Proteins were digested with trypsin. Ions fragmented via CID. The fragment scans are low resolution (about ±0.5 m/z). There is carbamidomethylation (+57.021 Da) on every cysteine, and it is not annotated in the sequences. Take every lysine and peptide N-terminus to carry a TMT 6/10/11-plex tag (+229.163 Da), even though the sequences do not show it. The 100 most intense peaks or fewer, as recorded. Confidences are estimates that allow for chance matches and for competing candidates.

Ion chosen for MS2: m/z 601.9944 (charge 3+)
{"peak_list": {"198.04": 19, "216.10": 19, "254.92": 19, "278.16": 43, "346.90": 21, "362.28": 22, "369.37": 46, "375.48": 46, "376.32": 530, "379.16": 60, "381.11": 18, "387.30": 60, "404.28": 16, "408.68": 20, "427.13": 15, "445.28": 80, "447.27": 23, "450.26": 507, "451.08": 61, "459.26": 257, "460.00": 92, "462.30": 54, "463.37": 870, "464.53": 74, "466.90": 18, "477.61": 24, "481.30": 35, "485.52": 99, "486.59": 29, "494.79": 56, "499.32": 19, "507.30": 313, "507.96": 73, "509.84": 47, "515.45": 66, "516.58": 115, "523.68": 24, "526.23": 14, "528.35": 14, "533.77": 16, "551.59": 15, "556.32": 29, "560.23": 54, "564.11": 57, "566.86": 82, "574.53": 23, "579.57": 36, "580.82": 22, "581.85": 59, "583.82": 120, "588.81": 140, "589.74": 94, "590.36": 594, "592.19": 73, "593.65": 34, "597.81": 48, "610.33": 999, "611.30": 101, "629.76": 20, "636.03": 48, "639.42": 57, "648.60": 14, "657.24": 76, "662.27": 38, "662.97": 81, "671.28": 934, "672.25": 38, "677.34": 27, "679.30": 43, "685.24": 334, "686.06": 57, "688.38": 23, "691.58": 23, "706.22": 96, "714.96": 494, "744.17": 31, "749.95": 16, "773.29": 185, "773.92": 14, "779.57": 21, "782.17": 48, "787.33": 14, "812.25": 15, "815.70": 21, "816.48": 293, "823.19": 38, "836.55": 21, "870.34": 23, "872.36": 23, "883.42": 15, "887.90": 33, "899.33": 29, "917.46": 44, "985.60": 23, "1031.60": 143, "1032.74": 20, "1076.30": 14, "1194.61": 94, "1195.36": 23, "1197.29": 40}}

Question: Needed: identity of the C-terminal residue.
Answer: Lysine (K).

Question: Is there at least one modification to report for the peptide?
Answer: No, nothing to report.

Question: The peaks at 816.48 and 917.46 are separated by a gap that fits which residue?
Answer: A residue mass of 101.05, that of threonine (T), matches the observed gap of 100.98.

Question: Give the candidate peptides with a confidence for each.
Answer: {"ALAAEMTNYFSK": "99%"}

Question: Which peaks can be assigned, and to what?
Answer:
y1	376.32
y2	463.37
y3	610.33
y4	773.29
y4++	387.30
y6++	494.79
b4	556.32
b6	816.48
b7	917.46
b7++	459.26
b8	1031.60
b8++	516.58
b9	1194.61
b9++	597.81
b10++	671.28
b11++	714.96
y2-H2O	445.28
b7-H2O++	450.26
b8-H2O++	507.30
b9-H2O++	588.81
y2 isotope	464.53
y3 isotope	611.30
b8 isotope	1032.74

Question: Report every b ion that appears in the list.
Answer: b4, b6, b7, b8, b9, b10 and b11.

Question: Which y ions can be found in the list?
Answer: y1, y2, y3, y4 and y6.